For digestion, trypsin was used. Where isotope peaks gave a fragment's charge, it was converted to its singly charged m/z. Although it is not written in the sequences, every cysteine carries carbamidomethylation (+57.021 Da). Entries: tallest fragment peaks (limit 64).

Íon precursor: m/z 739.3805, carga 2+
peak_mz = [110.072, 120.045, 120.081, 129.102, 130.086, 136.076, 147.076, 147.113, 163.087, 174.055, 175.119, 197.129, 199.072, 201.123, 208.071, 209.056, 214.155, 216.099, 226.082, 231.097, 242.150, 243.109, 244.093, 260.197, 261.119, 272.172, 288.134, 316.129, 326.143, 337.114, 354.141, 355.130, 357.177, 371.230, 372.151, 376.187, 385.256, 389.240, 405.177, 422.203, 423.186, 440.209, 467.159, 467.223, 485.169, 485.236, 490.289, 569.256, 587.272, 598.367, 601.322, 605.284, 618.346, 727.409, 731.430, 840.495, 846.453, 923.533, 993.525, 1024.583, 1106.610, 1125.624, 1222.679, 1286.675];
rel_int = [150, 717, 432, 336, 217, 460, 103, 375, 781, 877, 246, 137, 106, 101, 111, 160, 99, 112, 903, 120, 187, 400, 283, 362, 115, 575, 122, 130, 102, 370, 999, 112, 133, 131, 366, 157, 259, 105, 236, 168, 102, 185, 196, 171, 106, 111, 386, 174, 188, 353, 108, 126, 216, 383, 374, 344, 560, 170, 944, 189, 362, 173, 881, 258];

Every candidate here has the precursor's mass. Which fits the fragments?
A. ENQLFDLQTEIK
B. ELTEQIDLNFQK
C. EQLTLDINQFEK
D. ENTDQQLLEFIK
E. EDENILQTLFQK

A (ENQLFDLQTEIK). Matching the b and y ions to the spectrum gives 12 for A, 1 for B, 1 for C, 3 for D and 1 for E.

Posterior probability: 0.99
Annotation:
- immonium F, 120.081
- y1-H2O, 129.102
- y1-NH3, 130.086
- y1, 147.113
- internal QL-CO, 214.155
- a2, 216.099
- b2-H2O, 226.082
- internal TE, 231.097
- internal QL, 242.150
- internal NQ, 243.109
- b2, 244.093
- y2, 260.197
- b3-H2O, 354.141
- internal DLQ, 357.177
- y3-H2O, 371.230
- b3, 372.151
- internal LFD, 376.187
- y3, 389.240
- b4-H2O, 467.223
- b4, 485.236
- y4, 490.289
- y5-NH3, 601.322
- y5, 618.346
- y6, 731.430
- y7, 846.453
- y8, 993.525
- y9, 1106.610